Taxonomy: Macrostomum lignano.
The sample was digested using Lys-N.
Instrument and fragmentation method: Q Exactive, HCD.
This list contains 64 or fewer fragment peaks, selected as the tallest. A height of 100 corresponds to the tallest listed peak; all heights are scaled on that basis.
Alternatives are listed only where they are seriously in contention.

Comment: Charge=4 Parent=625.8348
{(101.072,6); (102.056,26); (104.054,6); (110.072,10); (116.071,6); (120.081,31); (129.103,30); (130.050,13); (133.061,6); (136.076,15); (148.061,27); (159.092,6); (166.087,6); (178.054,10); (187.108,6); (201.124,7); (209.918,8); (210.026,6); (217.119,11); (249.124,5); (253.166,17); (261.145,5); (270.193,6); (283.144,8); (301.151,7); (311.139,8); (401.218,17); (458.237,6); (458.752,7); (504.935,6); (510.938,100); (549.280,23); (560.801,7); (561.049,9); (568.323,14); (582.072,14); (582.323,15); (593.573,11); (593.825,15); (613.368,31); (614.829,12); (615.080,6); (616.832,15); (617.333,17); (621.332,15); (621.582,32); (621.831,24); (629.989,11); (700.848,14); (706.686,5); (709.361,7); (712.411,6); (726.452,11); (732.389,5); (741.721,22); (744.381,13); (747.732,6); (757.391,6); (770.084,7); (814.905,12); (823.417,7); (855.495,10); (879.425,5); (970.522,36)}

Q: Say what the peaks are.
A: imm. E at 102.056, y1-H2O at 130.050, y1 at 148.061, int. IS at 201.124, b2-NH3 at 253.166, y2 at 261.145, b2 at 270.193, y10+++ at 401.218, y8++ at 458.752, y13+++ at 510.938, y14+++ at 549.280, b5 at 613.368, prec-H2O++++ at 621.332, prec-NH3++++ at 621.582, prec-NH3++++ isotope at 621.831, y16+++ at 629.989, y12-NH3++ at 700.848, y18+++ at 706.686, y12++ at 709.361, b6 at 726.452, y19+++ at 744.381, y13-NH3++ at 757.391, y14-NH3++ at 814.905, y14++ at 823.417, b7 at 855.495, y15-NH3++ at 879.425, b8 at 970.522

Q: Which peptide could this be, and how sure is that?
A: IRITELEDISERERTRAGNLE
Estimated confidence: secure
Competing matches: -